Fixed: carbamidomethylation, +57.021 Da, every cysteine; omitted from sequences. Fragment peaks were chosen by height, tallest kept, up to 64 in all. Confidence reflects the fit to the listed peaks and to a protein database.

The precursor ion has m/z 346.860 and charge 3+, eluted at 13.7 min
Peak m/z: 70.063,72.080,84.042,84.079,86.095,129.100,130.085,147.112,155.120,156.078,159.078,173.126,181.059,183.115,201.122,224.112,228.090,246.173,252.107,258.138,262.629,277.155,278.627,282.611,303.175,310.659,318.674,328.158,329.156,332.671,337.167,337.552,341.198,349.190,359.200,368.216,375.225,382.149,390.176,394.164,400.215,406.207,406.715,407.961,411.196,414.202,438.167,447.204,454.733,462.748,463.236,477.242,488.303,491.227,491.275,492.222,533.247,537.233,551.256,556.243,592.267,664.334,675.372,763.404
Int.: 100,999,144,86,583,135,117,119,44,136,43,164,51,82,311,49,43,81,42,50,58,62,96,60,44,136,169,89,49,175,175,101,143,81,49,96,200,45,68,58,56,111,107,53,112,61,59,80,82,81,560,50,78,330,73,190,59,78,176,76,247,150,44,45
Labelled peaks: 72.080 (immonium V), 86.095 (immonium L/I), 129.100 (y1-H2O), 130.085 (y1-NH3), 147.112 (y1), 224.112 (internal-NH-CO), 252.107 (internal-NH), 332.671 (b6^2+), 375.225 (y3), 438.167 (internal-NHGE), 463.236 (y8^2+), 488.303 (y4), 533.247 (b5-H2O), 551.256 (b5), 664.334 (b6), 763.404 (b7)
Interpretation: LNHGELVEK 95%
Modifications: none
Chemical formula: C45H75N13O15
Explained intensity: 43%
Cleavages seen: 5 of 8
Precursor neutral mass: 1037.558 Da
Order taken from the database: N2-E5

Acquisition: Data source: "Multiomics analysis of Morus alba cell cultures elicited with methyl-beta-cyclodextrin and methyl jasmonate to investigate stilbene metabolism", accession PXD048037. In terms of species, the sample is from Morus alba. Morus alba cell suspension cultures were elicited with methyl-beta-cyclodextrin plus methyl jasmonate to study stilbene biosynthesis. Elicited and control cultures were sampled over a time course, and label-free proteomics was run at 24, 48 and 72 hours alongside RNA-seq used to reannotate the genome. The sample was digested using trypsin. MS instrument: 6550 iFunnel Q-TOF LC/MS | fragmentation: CID.